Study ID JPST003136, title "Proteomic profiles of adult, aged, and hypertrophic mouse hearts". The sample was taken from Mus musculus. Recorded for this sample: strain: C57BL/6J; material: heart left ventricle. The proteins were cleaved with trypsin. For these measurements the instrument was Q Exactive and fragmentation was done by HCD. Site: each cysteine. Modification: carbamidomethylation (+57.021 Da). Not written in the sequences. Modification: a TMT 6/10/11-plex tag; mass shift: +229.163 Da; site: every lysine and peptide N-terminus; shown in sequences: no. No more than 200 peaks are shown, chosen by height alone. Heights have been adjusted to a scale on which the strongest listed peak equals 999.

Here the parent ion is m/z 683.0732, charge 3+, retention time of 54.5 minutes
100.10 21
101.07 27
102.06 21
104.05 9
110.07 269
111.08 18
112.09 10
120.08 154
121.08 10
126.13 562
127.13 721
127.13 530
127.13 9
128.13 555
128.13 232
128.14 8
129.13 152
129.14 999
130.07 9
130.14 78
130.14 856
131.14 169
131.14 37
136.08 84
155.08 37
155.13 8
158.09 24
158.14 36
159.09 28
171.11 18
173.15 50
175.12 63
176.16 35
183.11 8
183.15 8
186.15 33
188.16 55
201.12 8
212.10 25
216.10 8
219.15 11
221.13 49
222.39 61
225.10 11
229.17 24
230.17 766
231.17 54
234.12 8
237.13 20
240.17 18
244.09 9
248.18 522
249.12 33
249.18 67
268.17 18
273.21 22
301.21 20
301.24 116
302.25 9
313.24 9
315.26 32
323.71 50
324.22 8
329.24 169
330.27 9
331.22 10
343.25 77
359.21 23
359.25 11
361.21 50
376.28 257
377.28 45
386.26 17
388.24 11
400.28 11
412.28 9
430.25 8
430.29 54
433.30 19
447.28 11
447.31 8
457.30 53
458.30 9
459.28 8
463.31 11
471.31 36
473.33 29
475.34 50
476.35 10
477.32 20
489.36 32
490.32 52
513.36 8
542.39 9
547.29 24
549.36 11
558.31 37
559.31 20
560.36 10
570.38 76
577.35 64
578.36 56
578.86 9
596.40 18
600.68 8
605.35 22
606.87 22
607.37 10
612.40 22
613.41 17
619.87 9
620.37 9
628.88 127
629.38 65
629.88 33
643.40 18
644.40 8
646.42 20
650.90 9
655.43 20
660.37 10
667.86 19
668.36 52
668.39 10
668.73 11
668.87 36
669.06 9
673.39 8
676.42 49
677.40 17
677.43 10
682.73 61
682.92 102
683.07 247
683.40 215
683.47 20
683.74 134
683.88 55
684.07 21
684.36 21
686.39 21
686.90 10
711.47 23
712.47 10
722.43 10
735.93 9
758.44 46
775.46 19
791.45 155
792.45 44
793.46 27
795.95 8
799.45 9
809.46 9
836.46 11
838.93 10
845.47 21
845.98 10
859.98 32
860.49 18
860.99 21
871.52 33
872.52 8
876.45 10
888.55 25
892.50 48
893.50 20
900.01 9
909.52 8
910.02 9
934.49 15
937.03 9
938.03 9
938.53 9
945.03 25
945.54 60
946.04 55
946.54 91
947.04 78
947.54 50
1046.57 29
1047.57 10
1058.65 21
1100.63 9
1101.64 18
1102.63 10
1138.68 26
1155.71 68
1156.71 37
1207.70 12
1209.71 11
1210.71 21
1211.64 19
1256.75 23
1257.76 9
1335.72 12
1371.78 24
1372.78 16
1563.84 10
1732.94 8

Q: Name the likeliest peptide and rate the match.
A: VTFVDTPGIIENRK (99%)

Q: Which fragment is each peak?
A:
y1 376.28
y3 646.42
y3++ 323.71
y4 775.46
y4++ 388.24
y5 888.55
y7 1058.65
y8 1155.71
y9 1256.75
y9++ 628.88
y10 1371.78
y10++ 686.39
y11++ 735.93
y12++ 809.46
y13++ 859.98
b1 329.24
b2 430.29
b3 577.35
b4 676.42
b5 791.45
b6 892.50
b8 1046.57
b13++ 836.46
y1-NH3 359.25
y4-NH3 758.44
y5-NH3 871.52
y8-NH3 1138.68
y9-H2O++ 619.87
b2-H2O 412.28
a1 301.24
a3 549.36
precursor-NH3+++ 677.40
precursor+++ 683.07
PGI internal 268.17
Imm-E 102.06
Imm-R-NH3 112.09
Imm-F 120.08
intact tag 230.17
reporter 126.13
reporter 127.13
reporter 127.13
reporter 127.13
reporter 128.13
reporter 128.13
reporter 128.14
reporter 129.13
reporter 129.14
reporter 130.14
reporter 130.14
reporter 131.14
reporter 131.14
Imm-F iso1 121.08
intact tag iso1 231.17
a1 iso1 302.25
y3++ iso1 324.22
y1 iso1 377.28
y9-H2O++ iso1 620.37
y9++ iso1 629.38
y9++ iso2 629.88
b4 iso1 677.43
precursor+++ iso1 683.40
precursor+++ iso2 683.74
precursor+++ iso3 684.07
y10++ iso1 686.90
b5 iso1 792.45
b5 iso2 793.46
y13++ iso1 860.49
y13++ iso2 860.99
y5-NH3 iso1 872.52
b6 iso1 893.50
b8 iso1 1047.57
y8 iso1 1156.71
y9 iso1 1257.76
y10 iso1 1372.78

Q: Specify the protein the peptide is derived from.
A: Sarcalumenin (Srl, Q7TQ48), residues 185 to 198.